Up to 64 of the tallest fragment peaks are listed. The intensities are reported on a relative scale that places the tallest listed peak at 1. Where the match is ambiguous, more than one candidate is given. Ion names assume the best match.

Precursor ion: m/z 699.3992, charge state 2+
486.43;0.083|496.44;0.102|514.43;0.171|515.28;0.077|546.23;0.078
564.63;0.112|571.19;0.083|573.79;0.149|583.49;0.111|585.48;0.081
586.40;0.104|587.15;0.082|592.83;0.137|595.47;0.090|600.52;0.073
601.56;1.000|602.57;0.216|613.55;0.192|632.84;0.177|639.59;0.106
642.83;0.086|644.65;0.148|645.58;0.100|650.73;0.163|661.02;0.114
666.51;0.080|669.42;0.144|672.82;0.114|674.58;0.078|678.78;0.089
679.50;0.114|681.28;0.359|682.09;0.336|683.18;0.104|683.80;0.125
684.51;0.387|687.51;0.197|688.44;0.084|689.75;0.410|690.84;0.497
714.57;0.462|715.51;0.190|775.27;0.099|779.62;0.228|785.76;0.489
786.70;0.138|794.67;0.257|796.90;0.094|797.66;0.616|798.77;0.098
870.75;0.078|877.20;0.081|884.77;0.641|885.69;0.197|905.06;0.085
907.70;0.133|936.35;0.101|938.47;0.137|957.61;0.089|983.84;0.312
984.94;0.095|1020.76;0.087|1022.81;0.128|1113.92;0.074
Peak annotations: a5 or y4-H2O = 486.43, b5-H2O = 496.44, b5 = 514.43, b5 iso1 = 515.28, y5-H2O or y11-H2O++ = 583.49, b6-H2O = 595.47, y5 = 601.56, y5 iso1 = 602.57, b6 = 613.55, b7-H2O = 666.51, b7 = 684.51, precursor-H2O++ = 690.84, y6 = 714.57, y6 iso1 = 715.51, b8-H2O = 779.62, y7 = 785.76, y7 iso1 = 786.70, b8 = 797.66, b8 iso1 = 798.77, y8 = 884.77, y8 iso1 = 885.69, y9 = 983.84, y9 iso1 = 984.94
Ranked matches:
* LTAEVVALPEDLK, probability 0.99
Modifications: none | Precursor error: +1.8 ppm | Bond coverage: 5 of 12 | Measured neutral mass: 1396.784 Da | Residues the ladder does not order: L1-E4, P9-K13

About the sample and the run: The sample was prepared from Selaginella moellendorffii. Conditions of this sample: run type: fraction series; material: green tissue; extract: native protein extract, size exclusion chromatography; fraction: SEC fraction 03. Digest: trypsin. The instrument was Orbitrap Fusion Lumos. Fragment tolerance: 0.5 m/z.